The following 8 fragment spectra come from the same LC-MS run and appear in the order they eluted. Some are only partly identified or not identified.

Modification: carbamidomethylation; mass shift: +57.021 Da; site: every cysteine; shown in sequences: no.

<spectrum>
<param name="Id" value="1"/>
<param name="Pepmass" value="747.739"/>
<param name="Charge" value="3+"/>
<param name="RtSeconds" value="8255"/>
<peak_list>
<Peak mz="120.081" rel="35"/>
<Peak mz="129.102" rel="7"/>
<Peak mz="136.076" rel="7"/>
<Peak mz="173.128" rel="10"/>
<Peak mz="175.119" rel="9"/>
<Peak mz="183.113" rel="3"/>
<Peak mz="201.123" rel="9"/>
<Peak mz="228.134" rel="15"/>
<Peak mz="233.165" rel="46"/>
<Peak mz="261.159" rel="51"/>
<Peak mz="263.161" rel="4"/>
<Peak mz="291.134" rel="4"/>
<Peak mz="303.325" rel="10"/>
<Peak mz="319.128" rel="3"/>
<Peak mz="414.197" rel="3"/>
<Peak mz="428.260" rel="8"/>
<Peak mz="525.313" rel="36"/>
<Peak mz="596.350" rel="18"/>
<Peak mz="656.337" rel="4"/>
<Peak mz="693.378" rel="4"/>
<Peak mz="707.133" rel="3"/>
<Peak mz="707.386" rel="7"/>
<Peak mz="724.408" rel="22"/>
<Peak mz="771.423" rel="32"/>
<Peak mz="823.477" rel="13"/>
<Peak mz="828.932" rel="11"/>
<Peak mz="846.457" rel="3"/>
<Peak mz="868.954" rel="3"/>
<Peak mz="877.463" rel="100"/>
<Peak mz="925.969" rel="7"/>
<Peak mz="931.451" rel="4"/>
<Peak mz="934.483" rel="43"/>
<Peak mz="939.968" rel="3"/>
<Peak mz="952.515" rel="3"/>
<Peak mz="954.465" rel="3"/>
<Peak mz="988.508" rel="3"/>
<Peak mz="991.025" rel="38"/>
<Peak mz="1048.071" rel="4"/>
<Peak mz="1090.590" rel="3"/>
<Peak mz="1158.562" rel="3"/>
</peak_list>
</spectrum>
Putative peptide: FLINPDGVIVAQEVQAPPVGR and a sodium ion in place of a proton (+21.982 Da), position not fixed by the fragments - 90%
Assigned peaks: 877.463 y17++ | 261.159 b2 | 233.165 a2 | 934.483 y18++ | 991.025 y19++ | 525.313 y5 | 120.081 immonium F | 771.423 y15++ | 724.408 y7 | 596.350 y6 | 228.134 internal IN | 823.477 y8 | 828.932 y16++ | 175.119 y1 | 428.260 y4 | 707.386 y7-NH3 | 925.969 y18-NH3++ | 693.378 y13++ | 263.161 y5++ | 952.515 b9-NH3 | 868.954 y17-NH3++

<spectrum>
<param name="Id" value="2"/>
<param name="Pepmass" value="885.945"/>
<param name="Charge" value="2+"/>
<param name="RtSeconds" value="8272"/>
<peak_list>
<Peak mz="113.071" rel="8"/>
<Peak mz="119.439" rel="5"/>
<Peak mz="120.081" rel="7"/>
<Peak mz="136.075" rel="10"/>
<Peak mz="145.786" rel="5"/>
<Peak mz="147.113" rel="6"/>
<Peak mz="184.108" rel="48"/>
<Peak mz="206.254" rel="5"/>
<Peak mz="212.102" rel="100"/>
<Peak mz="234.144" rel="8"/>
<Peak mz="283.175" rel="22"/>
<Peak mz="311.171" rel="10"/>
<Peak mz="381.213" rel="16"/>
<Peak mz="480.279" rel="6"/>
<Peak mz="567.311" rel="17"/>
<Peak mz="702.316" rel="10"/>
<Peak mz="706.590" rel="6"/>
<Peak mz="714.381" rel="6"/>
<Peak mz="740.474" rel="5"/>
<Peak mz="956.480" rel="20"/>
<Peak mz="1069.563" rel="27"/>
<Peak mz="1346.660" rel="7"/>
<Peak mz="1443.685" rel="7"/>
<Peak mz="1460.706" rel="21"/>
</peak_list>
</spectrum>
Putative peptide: [Delta:H(2)C(2)]-NAVNNYLNQFSVFSK - 85%
Share of listed intensity explained: 93% | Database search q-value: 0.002
Assigned peaks: 212.102 b2 | 184.108 a2 | 1069.563 y9 | 283.175 a3 | 1460.706 y12 | 956.480 y8 | 567.311 y5 | 381.213 y3 | 311.171 b3 | 136.075 immonium Y | 702.316 b6 | 113.071 a1 | 234.144 y2 | 1443.685 y12-NH3 | 120.081 immonium F | 1346.660 y11 | 147.113 y1 | 480.279 y4 | 714.381 y6

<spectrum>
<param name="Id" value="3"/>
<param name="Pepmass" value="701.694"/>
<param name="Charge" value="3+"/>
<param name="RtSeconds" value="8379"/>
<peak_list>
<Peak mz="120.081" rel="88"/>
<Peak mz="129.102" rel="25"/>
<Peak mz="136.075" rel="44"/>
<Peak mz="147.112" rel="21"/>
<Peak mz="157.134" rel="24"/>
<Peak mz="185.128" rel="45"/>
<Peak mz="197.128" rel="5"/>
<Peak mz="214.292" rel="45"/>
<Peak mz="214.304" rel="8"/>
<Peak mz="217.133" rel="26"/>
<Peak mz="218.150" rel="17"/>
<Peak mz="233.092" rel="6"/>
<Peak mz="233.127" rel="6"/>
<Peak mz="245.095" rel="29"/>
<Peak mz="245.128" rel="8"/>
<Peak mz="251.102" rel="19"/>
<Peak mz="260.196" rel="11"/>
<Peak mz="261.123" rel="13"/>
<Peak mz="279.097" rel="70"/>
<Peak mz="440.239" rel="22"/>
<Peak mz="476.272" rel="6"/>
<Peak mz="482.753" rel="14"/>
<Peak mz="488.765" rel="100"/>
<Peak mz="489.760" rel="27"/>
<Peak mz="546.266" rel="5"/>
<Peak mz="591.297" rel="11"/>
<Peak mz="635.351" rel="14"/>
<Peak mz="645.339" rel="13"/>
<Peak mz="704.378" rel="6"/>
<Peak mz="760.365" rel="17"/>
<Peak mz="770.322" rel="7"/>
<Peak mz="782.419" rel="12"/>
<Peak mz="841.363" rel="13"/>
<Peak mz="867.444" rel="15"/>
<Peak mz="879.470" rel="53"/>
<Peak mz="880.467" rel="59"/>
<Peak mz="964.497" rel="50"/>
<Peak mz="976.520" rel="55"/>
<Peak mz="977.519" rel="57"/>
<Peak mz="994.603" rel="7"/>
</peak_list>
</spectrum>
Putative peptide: ALIPM[Oxidation]PWQNAPYLDSELK picked at isotope +1 - 90%
Share of listed intensity explained: 25% | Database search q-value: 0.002
Assigned peaks: 964.497 y8 | 185.128 b2 | 136.075 immonium Y | 129.102 y1-H2O | 157.134 a2 | 147.112 y1 | 867.444 y7 | 482.753 y8++ | 260.196 y2 | 591.297 y5 | 476.272 y4 | 704.378 y6

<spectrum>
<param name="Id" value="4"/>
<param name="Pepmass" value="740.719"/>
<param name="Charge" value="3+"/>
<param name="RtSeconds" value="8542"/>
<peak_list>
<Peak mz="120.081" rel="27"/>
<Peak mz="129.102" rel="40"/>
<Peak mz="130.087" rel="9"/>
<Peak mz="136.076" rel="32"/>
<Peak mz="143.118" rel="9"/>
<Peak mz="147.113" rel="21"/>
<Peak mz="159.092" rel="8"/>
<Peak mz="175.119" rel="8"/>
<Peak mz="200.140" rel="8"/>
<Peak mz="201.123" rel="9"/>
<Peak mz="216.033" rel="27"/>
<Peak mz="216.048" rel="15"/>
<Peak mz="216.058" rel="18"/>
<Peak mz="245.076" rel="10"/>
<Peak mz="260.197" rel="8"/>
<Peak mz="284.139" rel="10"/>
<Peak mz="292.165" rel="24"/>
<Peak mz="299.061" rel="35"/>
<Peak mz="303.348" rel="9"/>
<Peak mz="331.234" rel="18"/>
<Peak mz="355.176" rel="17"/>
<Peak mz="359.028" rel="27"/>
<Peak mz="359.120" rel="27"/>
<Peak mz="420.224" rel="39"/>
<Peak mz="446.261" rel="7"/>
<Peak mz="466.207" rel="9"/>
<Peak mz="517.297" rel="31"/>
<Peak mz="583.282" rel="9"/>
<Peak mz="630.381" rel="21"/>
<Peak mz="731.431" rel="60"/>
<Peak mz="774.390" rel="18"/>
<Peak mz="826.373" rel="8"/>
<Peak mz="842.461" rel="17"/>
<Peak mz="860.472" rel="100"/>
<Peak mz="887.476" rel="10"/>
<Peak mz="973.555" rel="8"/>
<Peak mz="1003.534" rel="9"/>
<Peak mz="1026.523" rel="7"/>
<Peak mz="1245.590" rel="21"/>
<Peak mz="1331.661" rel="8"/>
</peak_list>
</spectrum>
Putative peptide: YKQPWAIDEDLETLADALK picked at isotope +1 - 90%
Share of listed intensity explained: 64% | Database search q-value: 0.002
Assigned peaks: 860.472 y8 | 731.431 y7 | 129.102 y1-H2O | 420.224 b3 | 136.076 immonium Y | 517.297 y5 | 292.165 b2 | 630.381 y6 | 147.113 y1 | 774.390 b6 | 331.234 y3 | 355.176 internal PWA | 842.461 y8-H2O | 245.076 internal DE | 887.476 b7 | 284.139 internal PW | 130.087 y1-NH3 | 973.555 y9 | 260.197 y2 | 159.092 immonium W | 446.261 y4

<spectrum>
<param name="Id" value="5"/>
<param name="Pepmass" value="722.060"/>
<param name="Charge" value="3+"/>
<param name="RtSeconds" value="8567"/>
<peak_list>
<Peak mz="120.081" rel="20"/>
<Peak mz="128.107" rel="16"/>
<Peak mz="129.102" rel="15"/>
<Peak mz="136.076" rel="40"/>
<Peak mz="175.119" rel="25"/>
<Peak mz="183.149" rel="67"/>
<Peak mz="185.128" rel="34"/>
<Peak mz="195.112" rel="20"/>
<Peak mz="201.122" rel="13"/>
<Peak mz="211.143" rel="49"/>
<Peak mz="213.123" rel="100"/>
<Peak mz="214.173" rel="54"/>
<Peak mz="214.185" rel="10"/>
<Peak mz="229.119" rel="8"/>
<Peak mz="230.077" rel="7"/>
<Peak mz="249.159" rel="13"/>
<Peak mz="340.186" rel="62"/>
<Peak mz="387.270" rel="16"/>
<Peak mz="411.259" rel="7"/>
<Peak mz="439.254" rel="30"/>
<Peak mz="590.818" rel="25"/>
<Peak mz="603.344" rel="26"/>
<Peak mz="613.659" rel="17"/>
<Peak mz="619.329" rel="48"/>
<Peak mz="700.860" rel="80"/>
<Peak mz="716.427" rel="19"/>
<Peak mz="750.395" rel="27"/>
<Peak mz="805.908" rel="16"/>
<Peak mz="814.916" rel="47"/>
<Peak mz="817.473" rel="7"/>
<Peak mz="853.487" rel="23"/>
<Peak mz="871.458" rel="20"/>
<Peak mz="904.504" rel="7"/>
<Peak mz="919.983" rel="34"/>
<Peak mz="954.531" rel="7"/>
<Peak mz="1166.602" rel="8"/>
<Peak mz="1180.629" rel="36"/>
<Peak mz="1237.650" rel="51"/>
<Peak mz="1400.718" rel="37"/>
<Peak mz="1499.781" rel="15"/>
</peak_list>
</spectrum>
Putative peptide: [Acetyl]-LGLPIEVYGPETHITDIVR - 60%
Assigned peaks: 213.123 b2 | 700.860 y12++ | 183.149 internal LP-CO | 340.186 internal PIE | 1237.650 y11 | 211.143 internal LP | 619.329 y11++ | 814.916 y14++ | 136.076 immonium Y | 1400.718 y12 | 1180.629 y10 | 919.983 y16++ | 185.128 a2 | 439.254 internal PIEV | 750.395 y13++ | 603.344 y5 | 175.119 y1 | 590.818 y10++ | 853.487 y7 | 195.112 b2-H2O | 871.458 y15++ | 716.427 y6 | 613.659 y16+++ | 805.908 y14-H2O++ | 387.270 y3 | 128.107 a1 | 1499.781 y13 | 201.122 internal EV-CO | 229.119 internal EV | 954.531 y8

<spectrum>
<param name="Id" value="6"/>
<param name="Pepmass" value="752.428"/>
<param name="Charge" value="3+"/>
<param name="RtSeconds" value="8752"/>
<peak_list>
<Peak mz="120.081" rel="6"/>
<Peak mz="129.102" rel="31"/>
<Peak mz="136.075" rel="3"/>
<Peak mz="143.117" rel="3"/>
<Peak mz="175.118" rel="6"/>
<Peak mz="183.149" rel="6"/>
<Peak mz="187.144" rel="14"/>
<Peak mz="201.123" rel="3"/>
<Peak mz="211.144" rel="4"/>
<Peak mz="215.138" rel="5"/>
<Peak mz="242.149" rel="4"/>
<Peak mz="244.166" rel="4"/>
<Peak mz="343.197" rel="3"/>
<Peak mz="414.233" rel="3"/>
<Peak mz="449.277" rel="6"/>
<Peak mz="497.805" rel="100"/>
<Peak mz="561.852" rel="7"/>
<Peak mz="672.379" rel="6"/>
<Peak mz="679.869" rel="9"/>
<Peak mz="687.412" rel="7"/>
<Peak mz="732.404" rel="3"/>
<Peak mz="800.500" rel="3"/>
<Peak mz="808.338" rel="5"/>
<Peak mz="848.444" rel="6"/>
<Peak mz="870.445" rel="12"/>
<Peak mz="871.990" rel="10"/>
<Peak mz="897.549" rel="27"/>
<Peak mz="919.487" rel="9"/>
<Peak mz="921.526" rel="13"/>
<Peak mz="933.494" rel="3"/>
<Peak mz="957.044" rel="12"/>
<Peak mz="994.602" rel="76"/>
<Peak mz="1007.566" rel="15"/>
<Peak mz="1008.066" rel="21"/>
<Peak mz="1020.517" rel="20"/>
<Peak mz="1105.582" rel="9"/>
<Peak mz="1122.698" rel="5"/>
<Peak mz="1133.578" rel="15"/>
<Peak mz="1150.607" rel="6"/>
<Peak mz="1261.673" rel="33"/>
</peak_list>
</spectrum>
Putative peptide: AGITAVEDALGIKPPLNALLTR with a sodium ion in place of a proton (+21.982 Da); the site is not settled - 90%
Assigned peaks: 497.805 y9++ | 994.602 y9 | 1261.673 b13 | 897.549 y8 | 1008.066 y19++ M+1 | 1133.578 b12 | 1007.566 y19++ | 187.144 internal IT-CO | 921.526 y17++ | 957.044 y18++ | 871.990 y16++ | 679.869 b14++ | 1105.582 a12 | 561.852 y10++ | 687.412 y6 | 449.277 y8++ | 175.118 y1 | 183.149 internal PL-CO | 1122.698 y10 | 215.138 internal IT | 242.149 b3 | 211.144 internal PL | 800.500 y7 | 343.197 b4 | 414.233 b5

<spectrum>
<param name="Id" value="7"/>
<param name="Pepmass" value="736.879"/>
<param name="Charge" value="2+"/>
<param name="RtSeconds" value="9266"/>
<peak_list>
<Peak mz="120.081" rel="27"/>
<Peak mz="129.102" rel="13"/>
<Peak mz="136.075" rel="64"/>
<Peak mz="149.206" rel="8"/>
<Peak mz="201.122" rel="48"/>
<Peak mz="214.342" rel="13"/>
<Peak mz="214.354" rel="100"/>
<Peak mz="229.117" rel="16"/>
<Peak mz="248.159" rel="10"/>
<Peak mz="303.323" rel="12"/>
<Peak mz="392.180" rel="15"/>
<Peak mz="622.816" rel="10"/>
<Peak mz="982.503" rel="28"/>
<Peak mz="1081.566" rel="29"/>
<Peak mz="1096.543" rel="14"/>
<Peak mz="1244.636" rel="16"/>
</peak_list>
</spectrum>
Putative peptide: DLYVLDLLEETK plus a sodium ion in place of a proton (+21.982 Da), site not determined - 40%
Assigned peaks: 136.075 immonium Y | 201.122 a2 | 1081.566 y9 | 982.503 y8 | 1244.636 y10 | 229.117 b2 | 392.180 b3 | 1096.543 b9 | 129.102 y1-H2O | 622.816 y10++ | 248.159 y2

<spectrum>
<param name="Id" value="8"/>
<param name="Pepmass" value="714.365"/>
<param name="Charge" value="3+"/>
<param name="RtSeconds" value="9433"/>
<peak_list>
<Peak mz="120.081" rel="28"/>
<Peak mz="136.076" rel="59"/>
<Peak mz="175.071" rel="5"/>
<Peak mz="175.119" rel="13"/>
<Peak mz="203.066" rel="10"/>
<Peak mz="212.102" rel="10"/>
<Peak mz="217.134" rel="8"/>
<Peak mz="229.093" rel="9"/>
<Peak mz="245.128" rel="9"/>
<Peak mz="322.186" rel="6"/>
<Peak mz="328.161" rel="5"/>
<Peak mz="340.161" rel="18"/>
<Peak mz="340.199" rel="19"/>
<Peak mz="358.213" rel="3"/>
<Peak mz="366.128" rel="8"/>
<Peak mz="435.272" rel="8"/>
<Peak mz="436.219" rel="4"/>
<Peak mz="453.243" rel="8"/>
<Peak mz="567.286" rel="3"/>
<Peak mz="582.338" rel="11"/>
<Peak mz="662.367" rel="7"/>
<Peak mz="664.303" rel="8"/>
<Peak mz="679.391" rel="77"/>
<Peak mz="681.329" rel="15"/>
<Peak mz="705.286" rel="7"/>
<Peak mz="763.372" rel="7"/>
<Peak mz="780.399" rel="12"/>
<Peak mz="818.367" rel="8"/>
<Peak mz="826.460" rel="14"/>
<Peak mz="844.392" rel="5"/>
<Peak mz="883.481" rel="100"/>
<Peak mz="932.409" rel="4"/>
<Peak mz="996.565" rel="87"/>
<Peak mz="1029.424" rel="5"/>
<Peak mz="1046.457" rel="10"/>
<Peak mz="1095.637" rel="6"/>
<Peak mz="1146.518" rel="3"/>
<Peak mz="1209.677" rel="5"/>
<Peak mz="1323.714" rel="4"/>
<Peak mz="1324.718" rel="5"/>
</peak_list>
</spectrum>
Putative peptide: no peptide assigned

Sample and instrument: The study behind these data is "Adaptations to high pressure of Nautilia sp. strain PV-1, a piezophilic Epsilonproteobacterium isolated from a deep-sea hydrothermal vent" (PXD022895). Sampled organism(s): Nautilia sp. PV-1. Recorded for this sample: strain: PV-1; material: cells; genome: NZ_CP026530. For digestion, trypsin was used. The experiment used Q Exactive HF as its mass spectrometer.